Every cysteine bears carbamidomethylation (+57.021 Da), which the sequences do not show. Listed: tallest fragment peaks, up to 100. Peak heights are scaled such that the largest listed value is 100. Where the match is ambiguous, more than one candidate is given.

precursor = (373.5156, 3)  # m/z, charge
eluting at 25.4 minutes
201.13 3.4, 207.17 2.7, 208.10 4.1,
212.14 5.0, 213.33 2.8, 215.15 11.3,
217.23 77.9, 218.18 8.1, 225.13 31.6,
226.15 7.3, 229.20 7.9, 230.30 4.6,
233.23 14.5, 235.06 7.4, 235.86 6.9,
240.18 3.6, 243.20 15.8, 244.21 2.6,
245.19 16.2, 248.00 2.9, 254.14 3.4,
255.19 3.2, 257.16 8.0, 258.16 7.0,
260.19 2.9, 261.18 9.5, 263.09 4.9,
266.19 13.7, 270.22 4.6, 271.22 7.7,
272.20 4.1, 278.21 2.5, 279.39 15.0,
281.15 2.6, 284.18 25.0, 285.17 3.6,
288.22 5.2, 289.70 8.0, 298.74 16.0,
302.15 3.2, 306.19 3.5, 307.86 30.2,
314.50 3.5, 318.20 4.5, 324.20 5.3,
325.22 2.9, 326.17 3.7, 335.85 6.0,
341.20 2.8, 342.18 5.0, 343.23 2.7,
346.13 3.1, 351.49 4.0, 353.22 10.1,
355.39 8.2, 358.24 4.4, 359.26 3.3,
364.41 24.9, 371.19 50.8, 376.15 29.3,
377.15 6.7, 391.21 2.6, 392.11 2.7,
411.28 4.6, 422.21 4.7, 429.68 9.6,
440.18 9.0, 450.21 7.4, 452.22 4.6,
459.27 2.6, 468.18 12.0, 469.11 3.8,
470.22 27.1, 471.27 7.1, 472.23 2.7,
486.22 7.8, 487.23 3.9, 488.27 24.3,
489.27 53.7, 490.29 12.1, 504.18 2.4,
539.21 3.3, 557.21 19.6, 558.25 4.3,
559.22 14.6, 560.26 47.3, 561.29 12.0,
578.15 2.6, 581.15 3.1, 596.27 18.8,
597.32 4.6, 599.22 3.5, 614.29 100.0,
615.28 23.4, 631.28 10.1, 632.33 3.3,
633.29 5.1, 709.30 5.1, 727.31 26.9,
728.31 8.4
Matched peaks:
* 284.18 = y2+
* 371.19 = y3+
* 470.22 = y4+
* 557.21 = y5+
* 279.39 = y5++
* 614.29 = y6+
* 307.86 = y6++
* 727.31 = y7+
* 364.41 = y7++
* 429.68 = y8++
* 261.18 = b2+
* 392.11 = b3+
* 471.27 = y4+ isotope
* 558.25 = y5+ isotope
* 615.28 = y6+ isotope
* 728.31 = y7+ isotope
Proposed peptide: EMMLGSVSHK
Match probability: 0.99
Modified residues: none
Molecular formula: C46H79N13O15S2
Calculated mass: 1117.5260 Da
Intensity explained: 34%
Cleavages seen: 7 of 9
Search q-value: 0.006
Protein match: Universal stress protein YxiE (yxiE, P42297)
Residues: 126-135
Taxon: Bacillus subtilis
Residues the ladder does not order: E1-M2, H9-K10

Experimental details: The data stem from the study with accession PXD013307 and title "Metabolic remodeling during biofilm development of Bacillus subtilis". Sample species: Bacillus subtilis subsp. subtilis NCIB 3610 = ATCC 6051 = DSM 10. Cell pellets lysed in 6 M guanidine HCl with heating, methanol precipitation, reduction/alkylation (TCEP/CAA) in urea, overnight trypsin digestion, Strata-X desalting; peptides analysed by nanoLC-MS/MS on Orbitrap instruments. The peptides result from digestion with trypsin. Fragmentation | HCD. Fragment tolerance: 0.5 m/z.